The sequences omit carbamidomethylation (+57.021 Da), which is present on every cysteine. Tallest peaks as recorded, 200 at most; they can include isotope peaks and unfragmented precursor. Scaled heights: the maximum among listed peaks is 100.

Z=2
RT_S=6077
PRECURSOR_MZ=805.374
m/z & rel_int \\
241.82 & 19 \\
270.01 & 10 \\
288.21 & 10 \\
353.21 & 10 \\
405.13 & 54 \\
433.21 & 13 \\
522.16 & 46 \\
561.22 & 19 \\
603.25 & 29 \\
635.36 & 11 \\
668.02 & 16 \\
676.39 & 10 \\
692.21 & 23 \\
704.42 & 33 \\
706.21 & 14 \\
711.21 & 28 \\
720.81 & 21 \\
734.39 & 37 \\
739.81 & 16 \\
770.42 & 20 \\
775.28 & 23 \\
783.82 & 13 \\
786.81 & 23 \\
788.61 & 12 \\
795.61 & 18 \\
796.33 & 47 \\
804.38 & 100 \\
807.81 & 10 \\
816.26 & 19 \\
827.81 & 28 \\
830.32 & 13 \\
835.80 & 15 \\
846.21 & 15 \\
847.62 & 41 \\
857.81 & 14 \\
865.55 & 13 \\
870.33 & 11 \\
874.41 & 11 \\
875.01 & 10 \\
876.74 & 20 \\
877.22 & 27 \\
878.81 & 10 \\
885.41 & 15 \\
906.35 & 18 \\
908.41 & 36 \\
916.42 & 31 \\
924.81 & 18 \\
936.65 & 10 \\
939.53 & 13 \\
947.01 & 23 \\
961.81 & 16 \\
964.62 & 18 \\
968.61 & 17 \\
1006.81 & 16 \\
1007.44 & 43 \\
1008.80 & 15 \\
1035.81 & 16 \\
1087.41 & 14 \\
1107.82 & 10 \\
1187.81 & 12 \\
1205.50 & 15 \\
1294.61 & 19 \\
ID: MVDSGLMTADAITER (near certain, 99%)
Modified residues: none; Bond coverage: 7 of 14; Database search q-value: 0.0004; Taxon: Desulfococcus multivorans; Measured neutral mass: 1608.733 Da; Order not fixed by the main ion series: V2-S4, G5-L6, D10-I12, T13-R15
What each peak is: y3 at 405.13, b4 at 433.21, b6 at 603.25, y6 at 704.42, b7 at 734.39, y14^2+ at 739.81, y7 at 775.28, parent-18^2+ at 796.33, b9 at 906.35, y9 at 1007.44, b12 at 1205.50

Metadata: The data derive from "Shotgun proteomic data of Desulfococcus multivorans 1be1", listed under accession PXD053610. Sample origin: Desulfococcus multivorans DSM 2059. Experimental condition: strain: 1be1 (DSM 2059); material: cells; extract: whole-cell lysate, tryptic digest (soluble proteins, shotgun). The proteins underwent trypsin digestion. Spectrometer: Bruker Daltonics amaZon series. Fragment m/z values are accurate only to about 0.5.